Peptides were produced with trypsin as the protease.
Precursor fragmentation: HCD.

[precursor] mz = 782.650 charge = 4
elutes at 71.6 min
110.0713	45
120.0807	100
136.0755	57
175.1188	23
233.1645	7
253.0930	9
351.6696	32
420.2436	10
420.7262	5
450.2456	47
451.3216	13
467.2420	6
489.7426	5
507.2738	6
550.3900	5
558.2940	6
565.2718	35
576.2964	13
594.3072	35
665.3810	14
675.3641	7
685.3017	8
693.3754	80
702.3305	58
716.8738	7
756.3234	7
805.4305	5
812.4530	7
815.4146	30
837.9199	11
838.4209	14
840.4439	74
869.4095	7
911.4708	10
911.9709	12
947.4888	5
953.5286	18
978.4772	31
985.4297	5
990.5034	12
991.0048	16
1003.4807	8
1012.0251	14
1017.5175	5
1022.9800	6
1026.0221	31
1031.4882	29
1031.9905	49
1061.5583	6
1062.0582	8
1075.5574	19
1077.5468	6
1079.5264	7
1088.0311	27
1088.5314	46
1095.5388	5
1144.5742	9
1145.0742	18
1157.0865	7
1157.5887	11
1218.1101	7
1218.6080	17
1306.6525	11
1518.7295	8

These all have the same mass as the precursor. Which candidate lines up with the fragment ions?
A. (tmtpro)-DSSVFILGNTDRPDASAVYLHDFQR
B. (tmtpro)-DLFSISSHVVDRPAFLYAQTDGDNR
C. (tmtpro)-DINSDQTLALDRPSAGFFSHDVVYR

A = (tmtpro)-DSSVFILGNTDRPDASAVYLHDFQR. b and y ions that find a matching peak: 28 for A, 2 for B and 2 for C.

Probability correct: 99%
Ion assignments:
ion	m/z
y1	175.12
y3	450.25
y4	565.27
y5	702.33
y5^2+	351.67
y6	815.41
y7	978.48
y7^2+	489.74
y8	1077.55
y11	1306.65
y13	1518.73
y14^2+	837.92
y18^2+	1031.49
y19^2+	1088.03
y20^2+	1144.57
y21^2+	1218.11
b1	420.24
b2	507.27
b3	594.31
b4	693.38
b5	840.44
b6	953.53
b12^2+	805.43
b14^2+	911.47
b16^2+	990.50
b17^2+	1026.02
b18^2+	1075.56
b19^2+	1157.09
y5-NH3	685.30
y18-NH3^2+	1022.98
y19-NH3^2+	1079.53
b3-H2O	576.30
b4-H2O	675.36
b17-NH3^2+	1017.52
a4	665.38
internal HD	253.09
H immonium	110.07
F immonium	120.08
Y immonium	136.08
y14^2+ isotope	838.42
b14^2+ isotope	911.97
b16^2+ isotope	991.00
y18^2+ isotope	1031.99
y19^2+ isotope	1088.53
y20^2+ isotope	1145.07
b19^2+ isotope	1157.59
y21^2+ isotope	1218.61